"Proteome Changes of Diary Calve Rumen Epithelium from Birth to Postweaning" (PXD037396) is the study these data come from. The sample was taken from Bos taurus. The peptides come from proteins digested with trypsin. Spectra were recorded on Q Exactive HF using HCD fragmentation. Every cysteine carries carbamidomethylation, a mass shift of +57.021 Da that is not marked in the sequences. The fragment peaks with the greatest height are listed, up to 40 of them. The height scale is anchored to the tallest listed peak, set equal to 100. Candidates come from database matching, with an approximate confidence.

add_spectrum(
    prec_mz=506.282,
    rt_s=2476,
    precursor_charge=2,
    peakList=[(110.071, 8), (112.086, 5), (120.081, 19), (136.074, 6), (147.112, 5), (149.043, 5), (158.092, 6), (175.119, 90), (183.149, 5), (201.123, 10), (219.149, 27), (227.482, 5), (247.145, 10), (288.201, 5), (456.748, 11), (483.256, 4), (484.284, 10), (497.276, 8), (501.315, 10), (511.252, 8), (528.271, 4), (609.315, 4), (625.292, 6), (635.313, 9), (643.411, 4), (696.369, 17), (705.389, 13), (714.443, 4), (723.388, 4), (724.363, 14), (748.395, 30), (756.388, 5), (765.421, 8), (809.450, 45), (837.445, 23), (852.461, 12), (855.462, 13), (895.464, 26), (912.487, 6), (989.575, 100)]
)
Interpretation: VFLENVIR plus a sodium ion in place of a proton (+21.982 Da), site not determined (tentative, 45%); else VFLENVLR + a sodium ion in place of a proton (+21.982 Da) (site open) (tentative, 45%)
Measured neutral mass: 1010.549 Da
Interpreted peaks (first sequence): {"175.119": "y1", "809.450": "a7", "748.395": "y6-NH3", "219.149": "a2", "895.464": "y7-NH3", "837.445": "b7", "120.081": "immonium F", "696.369": "a6", "724.363": "b6", "456.748": "y7++", "247.145": "b2", "501.315": "y4", "484.284": "y4-NH3", "635.313": "y5-NH3", "511.252": "b4", "765.421": "y6", "497.276": "prec-H2O++", "158.092": "y1-NH3", "625.292": "b5", "912.487": "y7", "288.201": "y2", "112.086": "immonium R-NH3", "483.256": "a4"}